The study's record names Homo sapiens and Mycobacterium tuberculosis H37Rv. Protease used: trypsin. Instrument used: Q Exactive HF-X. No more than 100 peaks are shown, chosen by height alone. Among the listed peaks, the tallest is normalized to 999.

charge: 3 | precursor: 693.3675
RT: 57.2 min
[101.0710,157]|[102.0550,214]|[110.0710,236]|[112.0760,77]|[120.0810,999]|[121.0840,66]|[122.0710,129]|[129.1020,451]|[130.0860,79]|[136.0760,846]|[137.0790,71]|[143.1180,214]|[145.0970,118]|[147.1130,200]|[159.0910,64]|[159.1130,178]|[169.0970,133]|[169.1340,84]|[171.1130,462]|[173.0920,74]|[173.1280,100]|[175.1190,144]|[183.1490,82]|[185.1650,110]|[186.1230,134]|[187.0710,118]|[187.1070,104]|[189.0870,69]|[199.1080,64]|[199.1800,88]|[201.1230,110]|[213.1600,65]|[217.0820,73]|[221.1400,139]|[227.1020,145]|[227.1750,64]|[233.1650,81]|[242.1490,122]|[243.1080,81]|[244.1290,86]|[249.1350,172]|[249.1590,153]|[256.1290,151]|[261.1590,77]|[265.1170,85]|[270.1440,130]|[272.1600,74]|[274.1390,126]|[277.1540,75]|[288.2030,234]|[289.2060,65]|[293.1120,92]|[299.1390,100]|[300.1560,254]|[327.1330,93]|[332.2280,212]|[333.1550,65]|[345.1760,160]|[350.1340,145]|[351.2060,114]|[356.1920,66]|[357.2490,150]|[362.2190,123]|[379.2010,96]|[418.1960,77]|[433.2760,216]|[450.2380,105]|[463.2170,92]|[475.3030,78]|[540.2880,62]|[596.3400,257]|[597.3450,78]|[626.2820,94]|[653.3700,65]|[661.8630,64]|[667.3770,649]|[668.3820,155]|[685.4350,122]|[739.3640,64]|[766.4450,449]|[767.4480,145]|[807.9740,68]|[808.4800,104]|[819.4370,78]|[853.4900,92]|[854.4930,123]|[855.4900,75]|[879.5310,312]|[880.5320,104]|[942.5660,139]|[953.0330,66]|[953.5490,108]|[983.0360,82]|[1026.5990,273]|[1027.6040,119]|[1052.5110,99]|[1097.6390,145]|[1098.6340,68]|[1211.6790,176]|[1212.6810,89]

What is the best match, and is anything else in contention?
LGEYYLQNAFLVAYTK[Carbamidomethyl]K (confidence 90%)

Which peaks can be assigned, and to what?
mz,ion
120.0810,imm(F)
136.0760,imm(Y)
667.3770,y5
171.1130,b2
129.1020,y1-18
766.4450,y6
879.5310,y7
1026.5990,y8
596.3400,y4
300.1560,b3
433.2760,y3
102.0550,imm(E)
143.1180,a2
332.2280,y2
147.1130,y1
1211.6790,y10
101.0710,imm(Q)
668.3820,y5+i
249.1590,YL-28 internal
350.1340,GEY internal
1097.6390,y9
767.4480,y6+i
242.1490,LQ internal
1027.6040,y8+i
187.0710,GE internal
185.1650,LV-28 internal
450.2380,YTK[Carbamidomethyl] internal
880.5320,y7+i
299.1390,YY-28 internal
1052.5110,b9
626.2820,b5
327.1330,YY internal
293.1120,EY internal
463.2170,b4
1212.6810,y10+i
265.1170,YT internal
233.1650,FL-28 internal
243.1080,QN internal
130.0860,y1-17
597.3450,y4+i
261.1590,FL internal
277.1540,YL internal
272.1600,a3
137.0790,imm(Y)+i
1098.6340,y9+i
121.0840,imm(F)+i
356.1920,LQN internal
333.1550,NAF internal
213.1600,LV internal
739.3640,b6
661.8630,y11-17^2

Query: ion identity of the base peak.
The peak at m/z 120.0810 is the ion imm(F), which here means the immonium ion of phenylalanine.

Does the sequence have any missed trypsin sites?
No missed sites.